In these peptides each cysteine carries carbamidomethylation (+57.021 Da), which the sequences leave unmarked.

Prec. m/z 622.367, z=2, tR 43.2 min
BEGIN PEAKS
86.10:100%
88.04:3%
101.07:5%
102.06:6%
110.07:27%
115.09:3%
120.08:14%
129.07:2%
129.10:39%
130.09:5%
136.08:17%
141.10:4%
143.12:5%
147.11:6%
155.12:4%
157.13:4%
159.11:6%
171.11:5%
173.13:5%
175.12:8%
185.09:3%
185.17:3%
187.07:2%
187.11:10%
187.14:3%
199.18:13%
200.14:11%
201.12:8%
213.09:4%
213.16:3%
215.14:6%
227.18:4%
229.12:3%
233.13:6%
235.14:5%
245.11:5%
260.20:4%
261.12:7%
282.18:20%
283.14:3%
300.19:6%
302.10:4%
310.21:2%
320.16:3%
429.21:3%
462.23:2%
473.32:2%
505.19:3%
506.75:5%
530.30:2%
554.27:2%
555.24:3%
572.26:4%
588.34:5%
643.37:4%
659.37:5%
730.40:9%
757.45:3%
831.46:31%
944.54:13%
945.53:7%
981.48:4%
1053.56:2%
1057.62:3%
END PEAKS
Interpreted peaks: 147.11 is y1 +K | 260.20 is y2 +L | 588.34 is y5 +DNV | 659.37 is y6 +A | 730.40 is y7 +A | 831.46 is y8 +T | 944.54 is y9 +I | 1057.62 is y10 +I | 187.11 is b2 +VS | 300.19 is b3 +I | 129.10 is y1-H2O | 130.09 is y1-NH3 | 282.18 is b3-H2O | 159.11 is a2 | 173.13 is internal SI-CO | 185.17 is internal VL-CO | 187.07 is internal AD | 187.14 is internal IT-CO | 199.18 is internal II-CO | 201.12 is internal SI | 213.16 is internal VL | 215.14 is internal IT | 227.18 is internal II | 86.10 is L/I immonium | 88.04 is D immonium
Candidate: VSIITAADNVLK
Certainty: firm, 99%
Other possibilities: none in contention
Modifications: none | Molecular formula: C55H98N14O18 | Calculated monoisotopic mass: 1242.7184 Da | Share of listed intensity explained: 60% | Bond coverage: 8 of 11 | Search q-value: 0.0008 | Organism: Pseudoramibacter alactolyticus

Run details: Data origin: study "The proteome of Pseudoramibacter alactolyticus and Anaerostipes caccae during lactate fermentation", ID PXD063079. The study covers Anaerostipes caccae and Pseudoramibacter alactolyticus. Digested with trypsin. Spectra from Q Exactive, fragmentation method HCD.